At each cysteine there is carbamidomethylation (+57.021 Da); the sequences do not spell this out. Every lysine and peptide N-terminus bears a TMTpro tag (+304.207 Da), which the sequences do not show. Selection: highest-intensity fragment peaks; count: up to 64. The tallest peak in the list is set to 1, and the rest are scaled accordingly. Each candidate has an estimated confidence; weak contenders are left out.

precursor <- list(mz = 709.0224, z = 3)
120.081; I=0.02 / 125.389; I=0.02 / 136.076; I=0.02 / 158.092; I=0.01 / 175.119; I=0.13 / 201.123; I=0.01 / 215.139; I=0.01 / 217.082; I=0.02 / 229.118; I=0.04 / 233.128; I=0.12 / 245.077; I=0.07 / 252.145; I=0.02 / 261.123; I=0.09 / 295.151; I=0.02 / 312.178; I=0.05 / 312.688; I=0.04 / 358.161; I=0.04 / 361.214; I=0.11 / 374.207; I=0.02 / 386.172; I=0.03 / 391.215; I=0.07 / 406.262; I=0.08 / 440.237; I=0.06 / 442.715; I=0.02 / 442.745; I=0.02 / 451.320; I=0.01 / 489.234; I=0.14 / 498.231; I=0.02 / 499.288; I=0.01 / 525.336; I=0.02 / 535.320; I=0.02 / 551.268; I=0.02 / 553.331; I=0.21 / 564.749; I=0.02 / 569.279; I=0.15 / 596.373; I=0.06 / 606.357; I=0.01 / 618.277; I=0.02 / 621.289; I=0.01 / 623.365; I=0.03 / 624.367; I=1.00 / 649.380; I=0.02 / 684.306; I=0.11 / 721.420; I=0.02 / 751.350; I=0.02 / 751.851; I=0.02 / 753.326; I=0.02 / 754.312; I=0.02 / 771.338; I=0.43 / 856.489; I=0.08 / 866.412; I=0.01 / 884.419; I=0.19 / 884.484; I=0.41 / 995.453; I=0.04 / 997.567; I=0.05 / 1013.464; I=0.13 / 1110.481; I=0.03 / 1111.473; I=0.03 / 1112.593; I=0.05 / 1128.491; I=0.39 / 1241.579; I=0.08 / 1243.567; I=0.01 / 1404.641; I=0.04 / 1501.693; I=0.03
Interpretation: TFAPYIDELSDEQHR (confident)
Modifications: only the fixed ones; Molecular formula: C88[13C]7H142N22[15N]2O31; Calculated monoisotopic mass: 2124.0448 Da; Explained intensity: 93%; Bonds covered: 14 of 14; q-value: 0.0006; Protein match: Reticulon-1 (Rtn1, Q8K0T0); Protein positions: 259-273; Measured neutral mass: 2124.045 Da; Residues whose order the peaks leave open: none
Peak identities: 120.081 = imm. F, 136.076 = imm. Y, 158.092 = y1-NH3, 175.119 = y1, 201.123 = internal-LS, 217.082 = internal-DE-CO, 229.118 = internal-ID, 233.128 = internal-PY-CO, 245.077 = internal-DE, 261.123 = internal-PY, 295.151 = y2-NH3, 312.178 = y2, 358.161 = internal-IDE, 374.207 = internal-PYI, 386.172 = y6^2, 406.262 = b1, 440.237 = y3, 442.715 = y7^2, 489.234 = internal-PYID, 498.231 = y8-H2O^2, 525.336 = a2, 535.320 = b2-H2O, 551.268 = y4-H2O, 553.331 = b2, 564.749 = y9^2, 569.279 = y4, 596.373 = a3, 606.357 = b3-H2O, 618.277 = internal-PYIDE, 621.289 = y10^2, 624.367 = b3, 684.306 = y5, 721.420 = b4, 751.350 = y12^2, 751.851 = y12^2+i, 753.326 = y6-H2O, 754.312 = y6-NH3, 771.338 = y6, 856.489 = a5, 866.412 = y7-H2O, 884.419 = y7, 884.484 = b5, 995.453 = y8-H2O, 997.567 = b6, 1013.464 = y8, 1110.481 = y9-H2O, 1111.473 = y9-NH3, 1112.593 = b7, 1128.491 = y9, 1241.579 = y10, 1404.641 = y11, 1501.693 = y12

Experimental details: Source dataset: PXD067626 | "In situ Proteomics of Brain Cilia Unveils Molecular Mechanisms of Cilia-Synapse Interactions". Origin (species): Mus musculus. Conditions of this sample: extract: streptavidin-enriched biotinylated proteins; fraction: fraction 3. The proteins underwent trypsin digestion. Fragmentation = HCD.